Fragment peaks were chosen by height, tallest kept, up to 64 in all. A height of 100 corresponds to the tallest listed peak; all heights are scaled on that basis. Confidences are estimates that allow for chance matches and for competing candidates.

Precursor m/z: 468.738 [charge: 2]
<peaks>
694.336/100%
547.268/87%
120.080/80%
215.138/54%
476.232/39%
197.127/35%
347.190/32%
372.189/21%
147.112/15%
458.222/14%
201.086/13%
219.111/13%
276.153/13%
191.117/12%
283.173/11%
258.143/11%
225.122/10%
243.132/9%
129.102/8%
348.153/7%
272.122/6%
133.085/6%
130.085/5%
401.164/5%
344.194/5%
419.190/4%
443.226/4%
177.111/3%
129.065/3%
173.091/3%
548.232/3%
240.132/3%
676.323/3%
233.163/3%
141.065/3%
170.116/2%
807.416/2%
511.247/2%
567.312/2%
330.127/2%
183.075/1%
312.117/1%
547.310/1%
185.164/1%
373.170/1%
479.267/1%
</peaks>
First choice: ELFAEAEK
Estimated confidence: near certain, 99%
Mods: none
Formula: C42H65N9O15
Share of listed intensity explained: 87%
Bonds covered: 7 of 7
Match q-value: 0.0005
Fragment ions: 147.11 -> y1+; 276.15 -> y2+; 347.19 -> y3+; 476.23 -> y4+; 547.27 -> y5+; 694.34 -> y6+; 807.42 -> y7+; 243.13 -> b2+; 129.10 -> y1-H2O+; 130.09 -> y1-NH3+; 258.14 -> y2-H2O+; 458.22 -> y4-H2O+; 676.32 -> y6-H2O+; 225.12 -> b2-H2O+; 372.19 -> b3-H2O+; 443.23 -> b4-H2O+; 215.14 -> a2+; 173.09 -> int AE-CO; 183.08 -> int AE-H2O; 191.12 -> int FA-CO; 201.09 -> int AE; 219.11 -> int FA; 272.12 -> int AEA; 312.12 -> int EAE-H2O; 330.13 -> int EAE; 348.15 -> int FAE; 401.16 -> int AEAE; 419.19 -> int FAEA; 120.08 -> immonium F

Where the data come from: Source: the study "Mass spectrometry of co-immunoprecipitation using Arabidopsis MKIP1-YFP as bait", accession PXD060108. Species of origin: Arabidopsis thaliana. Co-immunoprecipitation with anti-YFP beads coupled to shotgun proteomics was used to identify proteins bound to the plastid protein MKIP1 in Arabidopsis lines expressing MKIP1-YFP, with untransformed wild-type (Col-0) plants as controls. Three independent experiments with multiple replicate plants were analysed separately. Soluble leaf proteins immunoprecipitated with anti-YFP µMACS beads; TCA precipitation, microwave trypsin digestion, optional Phoenix cleanup; nanoAcquity C18 90-min gradient, Q Exactive DDA top12 HCD; MaxQuant. The sample: strain: Col-0; extract: anti-YFP co-immunoprecipitate. Enzymatic digestion was performed using trypsin. Spectrometer: Q Exactive. Multiply charged fragments may be listed at their singly charged m/z, since the data were charge-deconvoluted.